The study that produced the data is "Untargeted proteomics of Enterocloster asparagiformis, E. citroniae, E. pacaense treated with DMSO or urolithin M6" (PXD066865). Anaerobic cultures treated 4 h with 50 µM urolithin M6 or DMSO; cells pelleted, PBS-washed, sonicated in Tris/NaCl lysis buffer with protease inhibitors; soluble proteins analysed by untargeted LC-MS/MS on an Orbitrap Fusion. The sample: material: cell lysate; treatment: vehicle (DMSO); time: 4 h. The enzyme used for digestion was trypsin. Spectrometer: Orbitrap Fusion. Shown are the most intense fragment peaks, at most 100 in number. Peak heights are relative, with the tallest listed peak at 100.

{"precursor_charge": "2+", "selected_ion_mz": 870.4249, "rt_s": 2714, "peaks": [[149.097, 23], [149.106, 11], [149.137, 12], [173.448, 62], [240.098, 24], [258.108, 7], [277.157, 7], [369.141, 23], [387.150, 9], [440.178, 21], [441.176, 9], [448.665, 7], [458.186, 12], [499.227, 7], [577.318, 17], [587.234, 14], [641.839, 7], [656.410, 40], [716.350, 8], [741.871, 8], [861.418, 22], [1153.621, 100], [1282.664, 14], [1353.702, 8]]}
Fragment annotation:
- 656.410: y7
- 1153.621: y12
- 577.318: y12++
- 1282.664: y13 +E
- 641.839: y13++
- 1353.702: y14 +A
- 741.871: y15++ +E
- 258.108: b2 +EQ
- 387.150: b3 +E
- 458.186: b4 +A
- 587.234: b5 +E
- 240.098: b2-H2O
- 369.141: b3-H2O
- 440.178: b4-H2O
- 861.418: prec-H2O++
Shortlist:
1. EQEAEPEAAEPGKGGLK | fairly high, 90%
PTMs: none
Elemental formula: C73H118N20O29
Mass error: -1.2 ppm
Explained intensity: 69%
Observed mass: 1738.835 Da